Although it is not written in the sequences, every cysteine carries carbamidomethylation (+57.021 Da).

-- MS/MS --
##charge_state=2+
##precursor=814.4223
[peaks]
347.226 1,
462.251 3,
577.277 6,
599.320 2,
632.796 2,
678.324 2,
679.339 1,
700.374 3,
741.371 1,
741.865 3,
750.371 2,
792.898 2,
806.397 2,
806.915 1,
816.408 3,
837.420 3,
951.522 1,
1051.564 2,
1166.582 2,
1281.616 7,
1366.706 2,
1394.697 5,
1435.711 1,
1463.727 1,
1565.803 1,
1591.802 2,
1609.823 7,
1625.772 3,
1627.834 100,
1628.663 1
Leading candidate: RGQVTGTHLTN[Deamidated]DISK, 0.99
Modified residues: deamidation on N11
Chemical formula: C67H114N22O25
Organism: Mus musculus
Precursor neutral mass: 1626.830 Da
Stretches of unproven order: R1-G6
Peak assignments: 347.23 (y(3)), 462.25 (y(4)), 577.28 (y(5)), 678.32 (y(6)), 599.32 (b(6)), 700.37 (b(7)), 837.42 (b(8)), 1051.56 (b(10)), 1166.58 (b(11)), 1281.62 (b(12)), 1394.70 (b(13)), 741.37 (b(14)^2+), 632.80 (b(12)-NH3^2+), 1463.73 (b(14)-H2O), 1627.83 (precursor)

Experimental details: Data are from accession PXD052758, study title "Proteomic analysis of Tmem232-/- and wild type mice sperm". Organism(s): Mus musculus. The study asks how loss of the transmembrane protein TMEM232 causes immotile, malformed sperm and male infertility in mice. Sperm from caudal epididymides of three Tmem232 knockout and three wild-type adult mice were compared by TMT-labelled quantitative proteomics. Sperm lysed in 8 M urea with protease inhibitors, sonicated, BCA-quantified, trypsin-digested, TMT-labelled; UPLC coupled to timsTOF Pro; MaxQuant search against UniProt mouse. Protein cleavage by trypsin. MS instrument: timsTOF Pro. These are deconvoluted peaks, so an ion of higher charge, the precursor included, can appear at its 1+ m/z.